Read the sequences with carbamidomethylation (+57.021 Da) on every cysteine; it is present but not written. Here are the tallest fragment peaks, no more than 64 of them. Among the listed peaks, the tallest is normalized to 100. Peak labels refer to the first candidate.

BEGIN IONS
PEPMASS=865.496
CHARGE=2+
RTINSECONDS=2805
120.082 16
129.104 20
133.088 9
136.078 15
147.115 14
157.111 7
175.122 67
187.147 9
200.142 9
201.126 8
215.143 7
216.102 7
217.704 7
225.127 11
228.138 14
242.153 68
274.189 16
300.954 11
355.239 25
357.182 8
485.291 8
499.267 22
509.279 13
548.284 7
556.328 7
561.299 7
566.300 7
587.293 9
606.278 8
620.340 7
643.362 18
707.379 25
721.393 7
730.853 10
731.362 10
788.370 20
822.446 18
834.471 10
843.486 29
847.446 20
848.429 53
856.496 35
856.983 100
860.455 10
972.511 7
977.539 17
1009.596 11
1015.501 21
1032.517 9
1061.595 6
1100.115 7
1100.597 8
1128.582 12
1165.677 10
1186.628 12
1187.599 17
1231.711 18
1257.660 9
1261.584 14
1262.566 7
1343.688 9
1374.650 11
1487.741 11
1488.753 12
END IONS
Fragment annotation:
- 175.12: y1 +R
- 721.39: y7
- 834.47: y8 +I
- 1061.60: y10 +NI
- 1231.71: y12 +GL
- 499.27: b4
- 1009.60: b9
- 1165.68: b11 +GV
- 157.11: y1-H2O
- 856.50: prec-H2O^2
- 856.98: prec-NH3^2
Peptide: RVNEGLNIIGVTTSTR (high, 90%)
Mods: none | Calculated mass: 1728.9482 Da | Share of listed intensity explained: 28% | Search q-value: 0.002 | Organism: Carnobacterium divergens | Measured neutral mass: 1728.977 Da

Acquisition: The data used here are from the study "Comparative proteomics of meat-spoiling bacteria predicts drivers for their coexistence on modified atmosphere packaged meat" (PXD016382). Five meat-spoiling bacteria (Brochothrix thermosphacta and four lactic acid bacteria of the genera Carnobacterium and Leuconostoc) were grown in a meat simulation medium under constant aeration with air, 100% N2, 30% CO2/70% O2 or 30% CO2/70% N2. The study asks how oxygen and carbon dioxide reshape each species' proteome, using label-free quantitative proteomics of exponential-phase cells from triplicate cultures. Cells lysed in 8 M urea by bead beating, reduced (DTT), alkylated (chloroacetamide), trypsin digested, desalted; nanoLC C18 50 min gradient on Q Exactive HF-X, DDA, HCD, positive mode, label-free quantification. Experimental condition: material: bacterial cells; medium: meat simulation medium; time: exponential growth phase. enzyme=trypsin. The mass spectrometer used was Q Exactive HF-X, with HCD as the fragmentation method.